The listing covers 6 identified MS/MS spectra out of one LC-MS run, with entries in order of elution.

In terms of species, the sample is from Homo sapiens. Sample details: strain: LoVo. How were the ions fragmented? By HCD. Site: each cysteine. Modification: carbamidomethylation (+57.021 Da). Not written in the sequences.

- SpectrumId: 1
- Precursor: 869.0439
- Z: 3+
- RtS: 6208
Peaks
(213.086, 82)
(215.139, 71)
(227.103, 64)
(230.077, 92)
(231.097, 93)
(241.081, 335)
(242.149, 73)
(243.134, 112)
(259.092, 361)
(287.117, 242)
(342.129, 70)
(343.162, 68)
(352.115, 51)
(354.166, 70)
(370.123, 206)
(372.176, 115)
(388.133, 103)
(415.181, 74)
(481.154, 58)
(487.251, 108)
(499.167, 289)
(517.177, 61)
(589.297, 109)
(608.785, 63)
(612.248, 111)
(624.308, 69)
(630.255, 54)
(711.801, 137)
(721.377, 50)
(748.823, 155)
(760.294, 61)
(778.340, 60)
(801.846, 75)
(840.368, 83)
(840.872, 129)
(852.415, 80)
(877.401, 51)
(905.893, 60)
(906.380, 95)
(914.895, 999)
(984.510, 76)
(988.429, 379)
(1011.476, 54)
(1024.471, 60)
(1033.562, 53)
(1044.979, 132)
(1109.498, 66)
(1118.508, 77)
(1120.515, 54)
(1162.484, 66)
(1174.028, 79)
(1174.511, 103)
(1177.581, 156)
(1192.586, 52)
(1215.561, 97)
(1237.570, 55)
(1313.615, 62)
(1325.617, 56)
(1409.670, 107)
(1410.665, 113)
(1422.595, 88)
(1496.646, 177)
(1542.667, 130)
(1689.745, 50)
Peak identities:
ion	m/z
y2	287.12
y6	760.29
y13²⁺	801.85
y15²⁺	914.90
y16²⁺	988.43
y17²⁺	1044.98
y18²⁺	1109.50
b2	259.09
b3	388.13
b4	517.18
b5	630.26
y15-H2O²⁺	905.89
y15-NH3²⁺	906.38
b2-H2O	241.08
b3-H2O	370.12
b4-H2O	499.17
b5-H2O	612.25
a2	231.10
internal-EL-CO	215.14
internal-PE	227.10
internal-EL	243.13
internal-EEL-H2O	354.17
internal-EEL	372.18
internal-ELFP	487.25
Best match: EEEELFPESERPEMLSEQEHM
How sure: 90%
PTMs: none
Bonds covered: 8 of 20

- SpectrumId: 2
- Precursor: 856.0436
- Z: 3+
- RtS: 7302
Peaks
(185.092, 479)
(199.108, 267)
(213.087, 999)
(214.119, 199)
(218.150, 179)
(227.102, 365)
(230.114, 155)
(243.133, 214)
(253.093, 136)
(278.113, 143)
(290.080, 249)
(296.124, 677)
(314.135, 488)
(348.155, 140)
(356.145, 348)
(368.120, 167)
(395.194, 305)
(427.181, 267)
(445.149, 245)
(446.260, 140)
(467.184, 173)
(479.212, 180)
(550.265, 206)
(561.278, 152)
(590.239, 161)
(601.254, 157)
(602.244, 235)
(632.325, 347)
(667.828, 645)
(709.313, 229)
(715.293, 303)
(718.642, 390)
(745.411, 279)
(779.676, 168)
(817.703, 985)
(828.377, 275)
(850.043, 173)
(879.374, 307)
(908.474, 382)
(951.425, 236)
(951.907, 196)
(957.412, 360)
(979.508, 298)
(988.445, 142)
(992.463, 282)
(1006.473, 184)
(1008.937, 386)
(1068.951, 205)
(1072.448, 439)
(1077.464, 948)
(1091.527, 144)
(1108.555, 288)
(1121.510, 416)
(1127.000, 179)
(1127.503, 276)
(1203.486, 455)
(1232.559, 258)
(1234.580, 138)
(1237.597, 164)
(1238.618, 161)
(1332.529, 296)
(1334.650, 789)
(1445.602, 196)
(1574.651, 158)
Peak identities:
ion	m/z
y3	445.15
y4	601.25
y5	715.29
y6	828.38
y7	957.41
y7²⁺	479.21
y8	1072.45
y9	1203.49
y9²⁺	602.24
y10	1332.53
y11	1445.60
y12	1574.65
y15²⁺	951.43
y16²⁺	1008.94
y17²⁺	1077.46
y18²⁺	1127.00
y20³⁺	817.70
b2	213.09
b3	314.14
b5	550.27
b8	879.37
b9	992.46
b10	1121.51
b11	1234.58
y2-H2O	290.08
y17-NH3²⁺	1068.95
b3-H2O	296.12
b4-H2O	395.19
a2	185.09
precursor-H2O³⁺	850.04
internal-PT	199.11
internal-LE	243.13
internal-HD	253.09
internal-HDD	368.12
internal-VHDD	467.18
y18²⁺ 13C	1127.50
Best match: DPTVHDDVLELEMDELNRHEC
How sure: 99%
PTMs: only the fixed ones
Bonds covered: 17 of 20

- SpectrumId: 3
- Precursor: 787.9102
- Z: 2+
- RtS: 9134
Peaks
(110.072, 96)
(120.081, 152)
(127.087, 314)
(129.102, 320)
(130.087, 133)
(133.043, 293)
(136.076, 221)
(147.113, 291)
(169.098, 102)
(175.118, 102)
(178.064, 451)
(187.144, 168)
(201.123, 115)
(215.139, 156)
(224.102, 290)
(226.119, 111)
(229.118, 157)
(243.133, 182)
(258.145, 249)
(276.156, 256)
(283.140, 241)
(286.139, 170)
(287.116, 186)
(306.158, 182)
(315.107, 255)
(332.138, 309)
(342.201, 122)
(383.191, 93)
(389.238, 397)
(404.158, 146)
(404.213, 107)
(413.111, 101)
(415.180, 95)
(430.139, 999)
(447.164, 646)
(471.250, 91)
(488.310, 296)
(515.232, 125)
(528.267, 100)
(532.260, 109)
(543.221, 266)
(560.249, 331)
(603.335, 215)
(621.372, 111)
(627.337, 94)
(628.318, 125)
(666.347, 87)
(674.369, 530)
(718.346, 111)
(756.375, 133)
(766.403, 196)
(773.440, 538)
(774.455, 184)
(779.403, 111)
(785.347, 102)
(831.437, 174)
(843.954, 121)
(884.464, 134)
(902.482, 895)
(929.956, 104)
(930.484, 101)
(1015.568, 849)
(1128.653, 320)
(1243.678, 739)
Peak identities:
ion	m/z
y1	147.11
y2	276.16
y3	389.24
y4	488.31
y5	603.34
y6	674.37
y7	773.44
y8	902.48
y9	1015.57
y10	1128.65
y11	1243.68
b2	332.14
b3	447.16
b4	560.25
y1-H2O	129.10
y1-NH3	130.09
y2-H2O	258.15
y8-H2O	884.46
b3-NH3	430.14
b4-NH3	543.22
b6-NH3	785.35
precursor-NH3²⁺	779.40
internal-DL-CO	201.12
internal-LE-CO	215.14
internal-DL	229.12
internal-LE	243.13
internal-VAD	286.14
internal-DLL	342.20
internal-EVAD	415.18
immonium C(cam)	133.04
Best match: [Carbamyl]-CKDLLEVADVLEK
How sure: 98%
PTMs: carbamylation on the N-terminus
Bonds covered: 11 of 12

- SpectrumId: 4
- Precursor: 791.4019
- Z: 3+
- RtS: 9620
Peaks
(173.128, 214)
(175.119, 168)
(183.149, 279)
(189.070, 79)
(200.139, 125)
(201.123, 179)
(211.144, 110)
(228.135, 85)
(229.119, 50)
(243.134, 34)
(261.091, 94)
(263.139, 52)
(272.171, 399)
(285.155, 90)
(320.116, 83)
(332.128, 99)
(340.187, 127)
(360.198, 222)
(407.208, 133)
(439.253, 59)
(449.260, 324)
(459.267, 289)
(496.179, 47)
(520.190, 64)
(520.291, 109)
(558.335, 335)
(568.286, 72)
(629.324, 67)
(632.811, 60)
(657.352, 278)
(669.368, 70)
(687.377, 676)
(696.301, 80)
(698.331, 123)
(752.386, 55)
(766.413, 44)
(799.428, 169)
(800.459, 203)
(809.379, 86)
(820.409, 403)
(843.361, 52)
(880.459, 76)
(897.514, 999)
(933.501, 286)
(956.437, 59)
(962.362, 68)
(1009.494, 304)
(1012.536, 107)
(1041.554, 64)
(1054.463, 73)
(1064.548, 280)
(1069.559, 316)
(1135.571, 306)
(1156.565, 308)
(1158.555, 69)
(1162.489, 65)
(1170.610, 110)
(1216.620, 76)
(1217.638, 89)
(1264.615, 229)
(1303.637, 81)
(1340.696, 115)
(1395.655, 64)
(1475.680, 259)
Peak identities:
ion	m/z
y1	175.12
y3	360.20
y4	459.27
y5	558.34
y6	687.38
y7	800.46
y8	897.51
y8²⁺	449.26
y9	1012.54
y10	1069.56
y11	1216.62
b2	201.12
b7	766.41
b8	880.46
b9	1009.49
b10	1156.57
b11	1303.64
b13	1475.68
y6-H2O	669.37
a2	173.13
internal-PI-CO	183.15
internal-PI	211.14
internal-EV	229.12
internal-IE	243.13
internal-VGQ	285.16
internal-PIE	340.19
internal-PIEV	439.25
internal-HDNE	496.18
Best match: SLISIHDNEFFGDPIEVVGQR
How sure: 99%
PTMs: none
Bonds covered: 14 of 20

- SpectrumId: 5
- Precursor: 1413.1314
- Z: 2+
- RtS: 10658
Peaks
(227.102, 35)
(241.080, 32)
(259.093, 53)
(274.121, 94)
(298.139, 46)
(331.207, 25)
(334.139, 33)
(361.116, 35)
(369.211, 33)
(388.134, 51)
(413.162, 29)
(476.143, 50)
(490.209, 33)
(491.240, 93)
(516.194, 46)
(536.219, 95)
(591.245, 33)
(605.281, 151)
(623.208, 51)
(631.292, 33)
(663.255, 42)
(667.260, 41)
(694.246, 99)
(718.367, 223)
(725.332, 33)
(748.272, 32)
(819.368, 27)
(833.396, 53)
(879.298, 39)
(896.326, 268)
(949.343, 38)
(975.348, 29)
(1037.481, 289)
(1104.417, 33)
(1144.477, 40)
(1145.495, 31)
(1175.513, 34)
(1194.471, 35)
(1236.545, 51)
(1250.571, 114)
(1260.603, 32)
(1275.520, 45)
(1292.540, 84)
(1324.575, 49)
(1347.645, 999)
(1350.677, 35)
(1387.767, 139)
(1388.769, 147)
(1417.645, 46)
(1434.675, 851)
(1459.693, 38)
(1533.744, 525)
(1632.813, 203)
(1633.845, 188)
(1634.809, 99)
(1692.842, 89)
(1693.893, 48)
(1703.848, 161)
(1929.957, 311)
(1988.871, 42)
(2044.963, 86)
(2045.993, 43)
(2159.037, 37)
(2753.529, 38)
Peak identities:
ion	m/z
y3	331.21
y4	491.24
y5	605.28
y6	718.37
y7	833.40
y9	1037.48
y13	1347.65
y14	1434.68
y15	1533.74
y16	1632.81
y17	1703.85
y19	1929.96
y20	2044.96
y21	2159.04
b3	274.12
b5	536.22
b6	667.26
b8	896.33
b12	1292.54
y14-NH3	1417.65
b8-NH3	879.30
b10-H2O	1104.42
internal-PE	227.10
internal-PEA	298.14
internal-AFD	334.14
internal-DMN	361.12
internal-DMND	476.14
Best match: MAAFDMNDPEAVVSPGGVGFDINCGVR
How sure: 90%
PTMs: only the fixed ones
Bonds covered: 16 of 26

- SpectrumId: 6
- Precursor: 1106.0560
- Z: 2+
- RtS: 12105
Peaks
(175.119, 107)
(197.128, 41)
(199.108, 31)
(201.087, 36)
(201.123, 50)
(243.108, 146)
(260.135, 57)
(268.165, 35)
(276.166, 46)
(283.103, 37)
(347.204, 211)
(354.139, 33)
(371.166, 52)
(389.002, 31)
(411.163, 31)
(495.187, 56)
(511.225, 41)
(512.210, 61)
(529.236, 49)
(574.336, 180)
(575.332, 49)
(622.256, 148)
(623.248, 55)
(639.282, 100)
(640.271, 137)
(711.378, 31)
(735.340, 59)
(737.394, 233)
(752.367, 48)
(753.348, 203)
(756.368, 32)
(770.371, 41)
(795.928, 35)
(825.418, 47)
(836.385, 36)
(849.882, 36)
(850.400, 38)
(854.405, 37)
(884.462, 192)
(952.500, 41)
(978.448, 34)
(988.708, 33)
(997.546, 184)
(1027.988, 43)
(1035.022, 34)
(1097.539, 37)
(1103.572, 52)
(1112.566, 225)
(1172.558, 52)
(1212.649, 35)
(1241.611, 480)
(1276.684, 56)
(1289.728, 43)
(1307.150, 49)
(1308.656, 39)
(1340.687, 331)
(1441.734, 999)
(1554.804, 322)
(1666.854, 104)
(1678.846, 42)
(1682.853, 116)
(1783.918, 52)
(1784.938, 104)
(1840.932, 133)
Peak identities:
ion	m/z
y1	175.12
y2	276.17
y3	347.20
y5	574.34
y6	737.39
y7	884.46
y8	997.55
y9	1112.57
y10	1241.61
y11	1340.69
y12	1441.73
y13	1554.80
y14	1682.85
y15	1783.92
y16	1840.93
b3	243.11
b4	371.17
b6	529.24
b8	770.37
b4-NH3	354.14
b5-NH3	411.16
b6-H2O	511.23
b6-NH3	512.21
b7-H2O	639.28
b7-NH3	640.27
b8-H2O	752.37
b8-NH3	753.35
b9-NH3	854.41
precursor-NH3²⁺	1097.54
internal-TV	201.12
Best match: AGNQGTQITVEDLFYNIATR
How sure: 99%
PTMs: none
Bonds covered: 16 of 19